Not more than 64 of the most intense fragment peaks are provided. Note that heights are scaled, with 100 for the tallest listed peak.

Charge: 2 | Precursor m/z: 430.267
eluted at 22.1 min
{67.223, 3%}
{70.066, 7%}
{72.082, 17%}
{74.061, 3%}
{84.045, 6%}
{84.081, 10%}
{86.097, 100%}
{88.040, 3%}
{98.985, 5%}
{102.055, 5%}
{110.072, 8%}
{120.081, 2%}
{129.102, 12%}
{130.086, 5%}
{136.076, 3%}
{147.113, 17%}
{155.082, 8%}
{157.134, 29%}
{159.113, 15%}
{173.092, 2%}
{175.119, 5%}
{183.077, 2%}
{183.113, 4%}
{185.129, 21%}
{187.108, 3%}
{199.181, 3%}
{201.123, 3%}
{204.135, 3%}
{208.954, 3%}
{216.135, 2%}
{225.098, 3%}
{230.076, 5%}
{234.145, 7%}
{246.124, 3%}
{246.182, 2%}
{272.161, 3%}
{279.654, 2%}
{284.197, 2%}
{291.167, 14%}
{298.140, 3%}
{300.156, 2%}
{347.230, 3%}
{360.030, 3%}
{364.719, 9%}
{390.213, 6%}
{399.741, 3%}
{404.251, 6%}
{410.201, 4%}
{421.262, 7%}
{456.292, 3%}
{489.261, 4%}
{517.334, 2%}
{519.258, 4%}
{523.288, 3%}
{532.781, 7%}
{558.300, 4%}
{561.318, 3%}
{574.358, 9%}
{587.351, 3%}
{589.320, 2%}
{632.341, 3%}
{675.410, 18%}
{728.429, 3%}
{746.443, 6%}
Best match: LATGLISGK (confidence 0.99)
Mods: none
Matched intensity: 64%
Cleavages seen: 8 of 8
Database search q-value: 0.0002
Protein match: Ubiquitin carboxyl-terminal hydrolase (NEZAVI_LOCUS6695, A0A9P0H709)
Residues: 372-380
Precursor neutral mass: 858.519 Da
Annotated peaks: 74.061 [immonium T]; 84.081 [immonium K-NH3]; 86.097 [immonium L/I]; 129.102 [y(1)-H2O]; 130.086 [y(1)-NH3]; 147.113 [y(1)]; 155.082 [internal-AT-H2O]; 157.134 [a(2)]; 173.092 [internal-AT]; 183.113 [internal-IS-H2O]; 185.129 [b(2)]; 187.108 [y(2)-NH3]; 201.123 [internal-IS]; 204.135 [y(2)]; 272.161 [internal-TGL]; 284.197 [internal-GLI]; 291.167 [y(3)]; 364.719 [y(8)-H2O++]; 404.251 [y(4)]; 421.262 [precursor-H2O++]; 517.334 [y(5)]; 574.358 [y(6)]; 675.410 [y(7)]; 728.429 [y(8)-H2O]; 746.443 [y(8)]

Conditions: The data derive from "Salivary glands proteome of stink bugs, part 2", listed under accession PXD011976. Organism of origin: Nezara viridula. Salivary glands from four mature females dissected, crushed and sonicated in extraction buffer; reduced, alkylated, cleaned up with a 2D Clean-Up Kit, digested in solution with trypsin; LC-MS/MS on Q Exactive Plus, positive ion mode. For digestion, trypsin was used. Acquisition instrument: Q Exactive Plus.